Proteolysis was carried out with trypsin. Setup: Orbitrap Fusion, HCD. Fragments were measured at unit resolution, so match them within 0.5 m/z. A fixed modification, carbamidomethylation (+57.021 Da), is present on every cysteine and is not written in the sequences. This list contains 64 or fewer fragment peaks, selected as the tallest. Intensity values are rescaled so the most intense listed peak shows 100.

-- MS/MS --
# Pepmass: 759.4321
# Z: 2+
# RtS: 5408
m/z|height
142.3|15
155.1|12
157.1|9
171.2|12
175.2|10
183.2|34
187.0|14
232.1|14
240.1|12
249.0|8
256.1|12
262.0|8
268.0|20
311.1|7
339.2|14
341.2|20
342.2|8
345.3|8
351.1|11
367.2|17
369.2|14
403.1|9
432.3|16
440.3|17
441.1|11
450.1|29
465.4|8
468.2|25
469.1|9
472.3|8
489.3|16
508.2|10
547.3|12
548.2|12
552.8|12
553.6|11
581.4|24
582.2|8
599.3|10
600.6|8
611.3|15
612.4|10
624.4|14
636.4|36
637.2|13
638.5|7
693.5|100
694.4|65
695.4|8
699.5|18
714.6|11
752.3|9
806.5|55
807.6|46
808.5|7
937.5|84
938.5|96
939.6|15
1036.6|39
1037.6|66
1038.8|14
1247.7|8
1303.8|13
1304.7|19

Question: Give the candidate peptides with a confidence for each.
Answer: ITGPIVMIGFGSIGR (99%)

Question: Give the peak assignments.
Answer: 157.1 y1-18; 175.2 y1; 232.1 y2; 341.2 a4; 345.3 y3; 369.2 b4; 432.3 y4; 472.3 y5-17; 489.3 y5; 581.4 b6; 582.2 b6 iso1; 636.4 y6; 693.5 y7; 806.5 y8; 937.5 y9; 1036.6 y10; 1303.8 y13

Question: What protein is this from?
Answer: Homospermidine synthase (KEC54_11670, A0AAX3WKM8), residues 15 to 29; the same sequence is also encoded elsewhere (other genes: 2).

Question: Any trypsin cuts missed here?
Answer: None present.